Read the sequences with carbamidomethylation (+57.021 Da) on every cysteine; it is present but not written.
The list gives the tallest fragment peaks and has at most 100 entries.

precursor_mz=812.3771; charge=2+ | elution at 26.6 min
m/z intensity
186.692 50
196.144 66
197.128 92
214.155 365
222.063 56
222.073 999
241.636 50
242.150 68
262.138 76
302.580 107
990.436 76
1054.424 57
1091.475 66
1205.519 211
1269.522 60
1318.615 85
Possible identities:
- QIINTCM(ox)NDQKDK [0.90]
PTMs: oxidation on M7 | Elemental formula: C64H110N20O25S2 | Theoretical neutral mass: 1622.7392 Da | Precursor mass error: +0.2 ppm | Bonds covered: 4 of 12 | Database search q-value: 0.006 | Organism: Cajanus cajan | Stretches of unproven order: Q1-I2, N4-T5, C6-K11, D12-K13
Fragment matches: a2 at 214.155, y10-CH4SO at 1205.519, y2 at 262.138, y8-CH4SO at 990.436, b2 at 242.150, y9-CH4SO at 1091.475, y10 at 1269.522, y8 at 1054.424

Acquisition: Source species: Cajanus cajan. Sample details: material: leaf. Enzymatic digestion was performed using trypsin. Instrument | Q Exactive HF.